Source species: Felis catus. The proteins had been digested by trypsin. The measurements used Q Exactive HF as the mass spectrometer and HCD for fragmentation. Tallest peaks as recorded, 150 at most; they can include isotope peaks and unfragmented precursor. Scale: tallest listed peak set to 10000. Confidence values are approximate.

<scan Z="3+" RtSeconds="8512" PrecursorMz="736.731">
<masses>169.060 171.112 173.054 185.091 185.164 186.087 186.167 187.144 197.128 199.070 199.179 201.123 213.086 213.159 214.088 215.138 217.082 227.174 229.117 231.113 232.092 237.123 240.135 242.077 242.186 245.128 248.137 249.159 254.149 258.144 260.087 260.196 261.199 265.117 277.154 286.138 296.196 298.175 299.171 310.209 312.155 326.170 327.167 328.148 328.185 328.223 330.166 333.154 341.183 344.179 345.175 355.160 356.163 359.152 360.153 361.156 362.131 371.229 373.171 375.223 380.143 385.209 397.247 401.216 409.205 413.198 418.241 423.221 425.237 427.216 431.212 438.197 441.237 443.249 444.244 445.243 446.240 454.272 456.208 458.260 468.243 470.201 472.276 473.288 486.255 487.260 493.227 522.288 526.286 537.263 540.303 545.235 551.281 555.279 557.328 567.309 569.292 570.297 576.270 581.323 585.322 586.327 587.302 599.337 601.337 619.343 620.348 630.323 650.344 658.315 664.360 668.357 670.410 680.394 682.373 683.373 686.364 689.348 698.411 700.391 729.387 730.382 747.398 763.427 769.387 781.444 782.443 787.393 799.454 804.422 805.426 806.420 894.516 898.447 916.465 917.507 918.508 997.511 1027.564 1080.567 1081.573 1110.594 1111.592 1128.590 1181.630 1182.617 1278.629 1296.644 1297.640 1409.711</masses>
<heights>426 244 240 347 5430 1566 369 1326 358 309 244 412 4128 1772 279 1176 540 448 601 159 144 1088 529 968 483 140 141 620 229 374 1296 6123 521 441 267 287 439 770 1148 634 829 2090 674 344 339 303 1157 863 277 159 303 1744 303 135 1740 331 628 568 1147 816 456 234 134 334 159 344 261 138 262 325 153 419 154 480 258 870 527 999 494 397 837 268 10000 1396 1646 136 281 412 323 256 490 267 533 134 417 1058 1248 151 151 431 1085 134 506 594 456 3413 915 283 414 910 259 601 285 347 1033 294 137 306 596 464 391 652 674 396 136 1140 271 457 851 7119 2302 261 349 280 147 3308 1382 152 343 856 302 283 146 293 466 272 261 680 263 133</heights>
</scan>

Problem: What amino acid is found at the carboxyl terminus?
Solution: Lysine, K.

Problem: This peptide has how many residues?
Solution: It contains 20 residues.

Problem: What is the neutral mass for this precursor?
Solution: 2207.171 Da, the result of (m/z minus 1.00728) times 3.

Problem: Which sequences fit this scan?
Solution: LVDGSLLTLDTYLGQFPDIK, high, 99%

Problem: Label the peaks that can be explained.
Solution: 171.112 = internal LG, 173.054 = internal DG, 185.091 = internal PD-CO, 185.164 = a2, 186.087 = internal GQ, 186.167 = a2 13C, 187.144 = internal LT-CO, 197.128 = internal LT-H2O, 199.070 = internal DT-H2O, 199.179 = internal LL-CO, 201.123 = internal SL, 213.086 = internal PD, 213.159 = b2, 214.088 = internal PD 13C, 215.138 = internal LT, 217.082 = internal DT, 227.174 = internal LL, 229.117 = internal LD, 237.123 = internal TY-CO, 240.135 = internal GSL-H2O, 242.077 = internal DGS-H2O, 242.186 = y2-H2O, 245.128 = internal FP, 249.159 = internal YL-CO, 258.144 = internal GSL, 260.087 = internal DGS, 260.196 = y2, 261.199 = y2 13C, 265.117 = internal TY, 277.154 = internal YL, 299.171 = internal LGQ, 310.209 = internal LLT-H2O, 312.155 = internal TLD-H2O, 326.170 = internal PDI, 328.185 = b3, 328.223 = internal LLT, 330.166 = internal TLD, 333.154 = internal GQF, 360.153 = internal FPD, 361.156 = internal FPD 13C, 362.131 = internal DTY-H2O, 371.229 = internal GSLL, 373.171 = internal DGSL, 375.223 = y3, 380.143 = internal DTY, 385.209 = b4, 431.212 = internal TLDT, 443.249 = internal LTLD, 446.240 = internal LGQF, 472.276 = y4, 493.227 = internal LDTY, 557.328 = a6, 567.309 = b6-H2O, 585.322 = b6, 586.327 = b6 13C, 601.337 = y5-H2O, 619.343 = y5, 620.348 = y5 13C, 670.410 = a7, 680.394 = b7-H2O, 698.411 = b7, 729.387 = y6-H2O, 730.382 = y6-NH3, 747.398 = y6, 781.444 = b8-H2O, 782.443 = b8-H2O 13C, 787.393 = y7-NH3, 799.454 = b8, 804.422 = y7, 805.426 = y7 13C, 917.507 = y8, 918.508 = y8 13C, 1027.564 = b10, 1080.567 = y9, 1081.573 = y9 13C, 1110.594 = b11-H2O, 1111.592 = b11-H2O 13C, 1278.629 = y11-H2O, 1296.644 = y11, 1297.640 = y11 13C

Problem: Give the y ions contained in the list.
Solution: y2, y3, y4, y5, y6, y7, y8, y9 and y11.

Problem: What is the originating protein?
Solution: Amphiphysin (AMPH, A0ABI7X3D8), residues 113 to 132.

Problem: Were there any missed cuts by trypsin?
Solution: No missed cleavages.

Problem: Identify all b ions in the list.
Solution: b2, b3, b4, b6, b7, b8 and b10.